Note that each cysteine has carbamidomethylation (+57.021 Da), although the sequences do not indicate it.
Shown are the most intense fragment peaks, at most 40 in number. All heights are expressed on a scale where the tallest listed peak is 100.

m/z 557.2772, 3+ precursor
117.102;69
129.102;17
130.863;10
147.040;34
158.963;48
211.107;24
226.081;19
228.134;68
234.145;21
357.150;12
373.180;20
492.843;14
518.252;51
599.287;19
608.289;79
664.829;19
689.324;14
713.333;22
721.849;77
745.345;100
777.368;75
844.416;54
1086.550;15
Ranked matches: {"VQNNQELVHGESTSK": 0.99}
Modified residues: none
Molecular formula: C68H112N22O27
Calculated mass: 1668.8067 Da
Matched intensity: 71%
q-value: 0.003
Precursor neutral mass: 1668.810 Da
Cleavage: one end was not made by the enzyme
Labelled peaks: 234.145 y2 +SK | 608.289 y6 | 745.345 y7 +H | 373.180 y7^2+ | 844.416 y8 +V | 1086.550 y10 +EL | 664.829 y12^2+ +NQ | 721.849 y13^2+ +N | 228.134 b2 +VQ | 713.333 b6 | 129.102 y1-H2O | 599.287 y11-NH3^2+ | 777.368 y14-NH3^2+ | 211.107 b2-NH3 | 357.150 QNN internal

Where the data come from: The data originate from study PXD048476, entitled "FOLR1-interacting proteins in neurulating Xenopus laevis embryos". The sample analysed here came from Xenopus laevis. The digestion used trypsin. Acquisition instrument: Q Exactive.